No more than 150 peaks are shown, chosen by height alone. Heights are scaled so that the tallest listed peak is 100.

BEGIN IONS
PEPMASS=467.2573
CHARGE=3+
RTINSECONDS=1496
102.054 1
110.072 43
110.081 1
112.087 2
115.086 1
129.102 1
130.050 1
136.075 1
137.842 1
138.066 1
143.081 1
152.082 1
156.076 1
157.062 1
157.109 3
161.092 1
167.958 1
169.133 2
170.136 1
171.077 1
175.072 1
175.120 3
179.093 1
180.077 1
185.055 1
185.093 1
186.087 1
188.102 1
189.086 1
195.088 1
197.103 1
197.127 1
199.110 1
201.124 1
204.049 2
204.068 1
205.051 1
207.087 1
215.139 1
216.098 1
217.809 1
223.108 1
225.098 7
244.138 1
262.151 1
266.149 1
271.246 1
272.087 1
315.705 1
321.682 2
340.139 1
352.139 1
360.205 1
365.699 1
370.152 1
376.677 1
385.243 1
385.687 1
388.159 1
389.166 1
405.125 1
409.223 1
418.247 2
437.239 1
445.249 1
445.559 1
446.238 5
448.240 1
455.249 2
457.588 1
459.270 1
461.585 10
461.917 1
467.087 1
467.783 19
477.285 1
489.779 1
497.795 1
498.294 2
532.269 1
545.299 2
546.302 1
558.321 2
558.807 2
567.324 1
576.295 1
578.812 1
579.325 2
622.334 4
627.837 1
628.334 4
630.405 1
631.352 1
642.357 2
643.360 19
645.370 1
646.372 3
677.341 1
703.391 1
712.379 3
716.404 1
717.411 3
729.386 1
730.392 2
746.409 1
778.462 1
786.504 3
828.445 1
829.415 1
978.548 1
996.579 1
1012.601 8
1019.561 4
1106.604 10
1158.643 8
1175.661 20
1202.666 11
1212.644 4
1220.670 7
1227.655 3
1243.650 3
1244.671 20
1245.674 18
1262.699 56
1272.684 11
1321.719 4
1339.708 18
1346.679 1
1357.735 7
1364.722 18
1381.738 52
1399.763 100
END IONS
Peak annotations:
1399.76 p
1262.70 y10
110.07 Imm-H
1175.66 y9
1244.67 y10-H2O
1245.67 y10-H2O isotope
461.59 p-NH3 3+
1158.64 y9-NH3
1012.60 y8
225.10 b2
786.50 y6
157.11 y1-H2O
175.12 y1
498.29 y8-NH3 2+
112.09 Imm-R-NH3
418.25 y3
579.33 y9-H2O 2+
197.10 a2
315.71 y5 2+
388.16 b3
385.24 y6-NH3 2+
461.92 p-NH3 3+ isotope
262.15 y2
136.08 Imm-Y
630.41 y5
207.09 b2-H2O
102.05 Imm-E
385.69 b6 2+
376.68 b6-H2O 2+
370.15 b3-H2O
497.80 y8-H2O 2+
244.14 y2-H2O
Leading candidate: HSYPERLVRSR (99%)
Elemental formula: C60H98N22O17
Calculated monoisotopic mass: 1398.7480 Da
Precursor mass error: +1.5 ppm
Intensity explained: 53%
Backbone bonds with an ion: 8 of 10
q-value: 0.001
From protein: GTPase-activating protein and VPS9 domain-containing protein 1 (GAPVD1, Q14C86)
Location: 891-901
Measured neutral mass: 1398.750 Da
Order not shown by the fragments: P4-E5, L7-V8

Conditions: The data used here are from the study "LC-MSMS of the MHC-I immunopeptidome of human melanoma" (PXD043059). The biological material was derived from Homo sapiens. Conditions of this sample: extract: MHC class I immunoprecipitated peptides. The spectra come from peptides that were not subjected to protease digestion. Acquisition was done on orbitrap.